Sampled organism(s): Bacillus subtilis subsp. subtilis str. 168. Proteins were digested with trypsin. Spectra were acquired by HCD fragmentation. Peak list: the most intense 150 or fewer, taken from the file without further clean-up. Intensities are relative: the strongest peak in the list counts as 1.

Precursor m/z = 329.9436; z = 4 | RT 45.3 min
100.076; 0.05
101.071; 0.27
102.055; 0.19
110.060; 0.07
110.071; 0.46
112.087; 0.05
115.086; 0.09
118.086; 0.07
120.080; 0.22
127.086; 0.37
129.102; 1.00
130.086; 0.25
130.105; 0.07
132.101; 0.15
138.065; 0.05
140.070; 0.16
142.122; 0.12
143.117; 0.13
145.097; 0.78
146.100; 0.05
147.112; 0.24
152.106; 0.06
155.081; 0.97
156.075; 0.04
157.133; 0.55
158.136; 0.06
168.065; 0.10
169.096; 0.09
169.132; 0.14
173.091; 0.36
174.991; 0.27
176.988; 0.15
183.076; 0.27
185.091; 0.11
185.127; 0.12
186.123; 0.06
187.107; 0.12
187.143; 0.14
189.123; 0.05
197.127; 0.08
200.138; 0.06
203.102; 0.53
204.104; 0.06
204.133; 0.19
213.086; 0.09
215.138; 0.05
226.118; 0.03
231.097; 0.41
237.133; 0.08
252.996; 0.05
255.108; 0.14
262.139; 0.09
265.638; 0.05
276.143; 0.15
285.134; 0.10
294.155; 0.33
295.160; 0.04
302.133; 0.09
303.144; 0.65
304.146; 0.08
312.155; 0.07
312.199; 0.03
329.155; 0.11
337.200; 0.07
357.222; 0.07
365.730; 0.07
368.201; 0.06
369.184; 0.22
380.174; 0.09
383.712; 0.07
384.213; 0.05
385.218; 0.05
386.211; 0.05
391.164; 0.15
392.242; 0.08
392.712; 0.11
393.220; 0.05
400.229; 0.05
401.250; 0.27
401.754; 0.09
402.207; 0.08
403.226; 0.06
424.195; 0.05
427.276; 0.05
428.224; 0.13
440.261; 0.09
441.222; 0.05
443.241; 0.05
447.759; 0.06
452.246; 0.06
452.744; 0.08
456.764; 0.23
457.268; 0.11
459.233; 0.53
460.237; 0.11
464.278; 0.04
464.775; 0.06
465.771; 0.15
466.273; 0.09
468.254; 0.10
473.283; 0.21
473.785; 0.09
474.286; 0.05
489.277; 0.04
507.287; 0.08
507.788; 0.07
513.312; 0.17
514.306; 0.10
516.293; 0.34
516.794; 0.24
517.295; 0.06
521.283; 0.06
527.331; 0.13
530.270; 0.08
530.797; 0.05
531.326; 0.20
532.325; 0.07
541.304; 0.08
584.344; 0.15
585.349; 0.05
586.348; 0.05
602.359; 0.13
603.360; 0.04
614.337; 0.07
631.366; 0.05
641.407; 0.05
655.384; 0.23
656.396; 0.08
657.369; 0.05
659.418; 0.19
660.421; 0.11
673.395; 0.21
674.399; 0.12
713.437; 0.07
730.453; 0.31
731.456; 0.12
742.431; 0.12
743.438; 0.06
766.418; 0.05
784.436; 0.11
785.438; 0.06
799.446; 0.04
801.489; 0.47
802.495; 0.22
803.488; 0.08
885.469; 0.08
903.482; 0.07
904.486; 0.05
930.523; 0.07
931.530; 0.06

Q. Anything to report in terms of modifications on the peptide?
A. No, none to report.

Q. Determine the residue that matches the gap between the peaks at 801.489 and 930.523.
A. Gap 129.034: glutamate (E), residue mass 129.043.

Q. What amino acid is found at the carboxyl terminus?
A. Lysine [K].

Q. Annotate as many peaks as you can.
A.
immonium E 102.055
immonium R-NH3 112.087
y1-H2O 129.102
y1-NH3 130.086
y1-H2O 13C 130.105
a2 145.097
a2 13C 146.100
y1 147.112
b2-H2O 155.081
b2 173.091
y2 262.139
internal TEA 302.133
y6-NH3(2+) 357.222
y6(2+) 365.730
internal RID 385.218
y7-H2O(2+) 392.242
y7(2+) 401.250
y7(2+) 13C 401.754
internal AAKR 427.276
y8-H2O(2+) 456.764
y8-H2O(2+) 13C 457.268
y8(2+) 465.771
y8(2+) 13C 466.273
y9-H2O(2+) 507.287
y9-H2O(2+) 13C 507.788
y4-H2O 513.312
y9(2+) 516.293
y9(2+) 13C 516.794
y9(2+) 13C2 517.295
y4 531.326
y4 13C 532.325
y5-H2O 641.407
y5 659.418
y5 13C 660.421
y6 730.453
y6 13C 731.456
y7 801.489
y7 13C 802.495
y8 930.523
y8 13C 931.530

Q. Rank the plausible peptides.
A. TALTEAAKRIDK
Confidence in the match: firm

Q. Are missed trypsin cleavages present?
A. 2 in total, after K8 and R9.

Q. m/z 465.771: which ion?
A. That peak, m/z 465.771, is y8(2+): the last 8 residues (EAAKRIDK), charge 2+.